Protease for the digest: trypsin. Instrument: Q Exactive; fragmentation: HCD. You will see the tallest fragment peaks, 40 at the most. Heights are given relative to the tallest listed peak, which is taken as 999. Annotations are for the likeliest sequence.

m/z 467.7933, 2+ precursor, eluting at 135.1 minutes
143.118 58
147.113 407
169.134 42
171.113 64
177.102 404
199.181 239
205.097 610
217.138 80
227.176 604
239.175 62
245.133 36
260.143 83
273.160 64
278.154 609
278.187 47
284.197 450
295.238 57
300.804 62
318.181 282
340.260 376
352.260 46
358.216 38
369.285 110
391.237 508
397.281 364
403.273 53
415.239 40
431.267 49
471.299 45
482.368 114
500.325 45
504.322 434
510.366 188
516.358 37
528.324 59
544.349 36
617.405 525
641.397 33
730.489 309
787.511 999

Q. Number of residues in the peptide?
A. It has 8 residues.

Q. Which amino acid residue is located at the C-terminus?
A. That is lysine (K).

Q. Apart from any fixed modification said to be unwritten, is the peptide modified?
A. No, there is none to report.

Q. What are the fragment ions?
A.
147.113 y(1)
278.154 y(2)
391.237 y(3)
504.322 y(4)
617.405 y(5)
730.489 y(6)
787.511 y(7)
205.097 b(2)
318.181 b(3)
431.267 b(4)
544.349 b(5)
260.143 y(2)-18
177.102 a(2)
403.273 a(4)
516.358 a(5)
143.118 internal-GL-28
171.113 internal-GL
199.181 internal-LL-28
217.138 internal-LM-28
227.176 internal-LL
245.133 internal-LM
284.197 internal-GLL
340.260 internal-LLL
358.216 internal-LLM
397.281 internal-GLLL
471.299 internal-LLLM

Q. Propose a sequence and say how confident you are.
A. FGLLLLMK
Reliability: 99%